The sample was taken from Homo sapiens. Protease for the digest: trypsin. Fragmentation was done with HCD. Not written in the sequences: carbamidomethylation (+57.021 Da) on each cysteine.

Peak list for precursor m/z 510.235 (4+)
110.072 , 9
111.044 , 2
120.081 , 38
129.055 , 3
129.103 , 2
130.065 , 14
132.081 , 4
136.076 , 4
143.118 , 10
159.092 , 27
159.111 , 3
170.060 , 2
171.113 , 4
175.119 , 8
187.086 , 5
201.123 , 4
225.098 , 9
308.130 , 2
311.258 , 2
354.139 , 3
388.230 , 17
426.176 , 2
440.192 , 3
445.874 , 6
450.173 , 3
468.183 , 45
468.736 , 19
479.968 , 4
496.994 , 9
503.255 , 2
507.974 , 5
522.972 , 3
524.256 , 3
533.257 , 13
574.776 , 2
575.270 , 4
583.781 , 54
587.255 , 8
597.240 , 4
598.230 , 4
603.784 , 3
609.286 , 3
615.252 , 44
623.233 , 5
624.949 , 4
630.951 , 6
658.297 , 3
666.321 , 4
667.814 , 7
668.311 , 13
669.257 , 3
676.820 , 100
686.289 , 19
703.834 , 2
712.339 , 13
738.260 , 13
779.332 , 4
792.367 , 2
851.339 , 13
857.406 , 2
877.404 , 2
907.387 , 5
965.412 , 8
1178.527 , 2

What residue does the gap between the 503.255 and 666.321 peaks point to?
A residue mass of 163.063, that of tyrosine (Y), matches the observed gap of 163.066.

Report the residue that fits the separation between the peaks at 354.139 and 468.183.
The observed gap, 114.044, agrees with the residue mass of asparagine (N), 114.043.

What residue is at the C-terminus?
Arginine (R).

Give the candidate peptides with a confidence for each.
HSENFAWTENRYDVNR (almost certain)

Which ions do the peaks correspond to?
{"imm H": 110.072, "imm F": 120.081, "imm Y": 136.076, "imm W": 159.092, "y1": 175.119, "b2": 225.098, "b5^2": 308.130, "b3": 354.139, "y3": 388.230, "b4-H2O": 450.173, "b4": 468.183, "y7^2": 468.736, "y4": 503.255, "y12^3": 524.256, "y8^2": 533.257, "y9-H2O^2": 574.776, "y9-NH3^2": 575.270, "y9^2": 583.781, "a5": 587.255, "b5-H2O": 597.240, "b5-NH3": 598.230, "b5": 615.252, "a6": 658.297, "y5": 666.321, "y10-H2O^2": 667.814, "y10-NH3^2": 668.311, "b6-NH3": 669.257, "y10^2": 676.820, "b6": 686.289, "y11^2": 712.339}

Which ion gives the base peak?
That's y10^2 at m/z 676.820, in other words the last 10 residues (WTENRYDVNR), charge 2+.

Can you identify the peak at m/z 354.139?
m/z 354.139 is identified as b3, representing the first 3 residues (HSE), charge 1+.

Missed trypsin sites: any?
The enzyme failed to cut after R11, giving a count of 1.

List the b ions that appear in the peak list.
b2, b3, b4, b5 and b6.